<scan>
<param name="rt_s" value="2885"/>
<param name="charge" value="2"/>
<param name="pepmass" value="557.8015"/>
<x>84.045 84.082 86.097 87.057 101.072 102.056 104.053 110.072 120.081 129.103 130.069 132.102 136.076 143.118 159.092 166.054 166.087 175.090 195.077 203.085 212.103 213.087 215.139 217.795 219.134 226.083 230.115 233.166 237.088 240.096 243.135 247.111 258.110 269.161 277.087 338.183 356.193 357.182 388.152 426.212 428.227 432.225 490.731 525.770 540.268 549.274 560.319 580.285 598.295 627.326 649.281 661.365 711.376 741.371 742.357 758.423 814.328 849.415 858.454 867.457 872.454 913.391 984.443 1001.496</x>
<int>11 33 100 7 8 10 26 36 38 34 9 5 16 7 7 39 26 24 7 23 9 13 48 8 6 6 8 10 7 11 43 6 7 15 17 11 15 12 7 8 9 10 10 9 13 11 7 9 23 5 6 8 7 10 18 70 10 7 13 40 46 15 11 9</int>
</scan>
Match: LENPTKYHI [99%]
Chemical formula: C51H79N13O15
Theoretical neutral mass: 1113.5819 Da
Matched intensity: 46%
Bonds covered: 8 of 8
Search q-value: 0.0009
Source protein: Microphthalmia-associated transcription factor (MITF, O75030)
Residues: 123-131
Observed mass: 1113.588 Da
Residues the ladder does not order: none
Peak assignments: 86.10 (immonium L/I) | 758.42 (y6) | 215.14 (a2) | 872.45 (y7) | 243.14 (b2) | 110.07 (immonium H) | 84.08 (immonium K-NH3) | 136.08 (immonium Y) | 269.16 (y2) | 357.18 (b3) | 84.05 (immonium E-H2O) | 432.23 (y3) | 102.06 (immonium E) | 212.10 (internal-NP) | 428.23 (y7-NH3(2+)) | 1001.50 (y8) | 661.37 (y5) | 87.06 (immonium N) | 560.32 (y4) | 132.10 (y1) | 627.33 (internal-PTKYH)

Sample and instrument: Sample: Homo sapiens. Recorded for this sample: extract: MHC class I immunoprecipitated peptides. These peptides were analyzed without prior protease digestion. Acquisition instrument: orbitrap.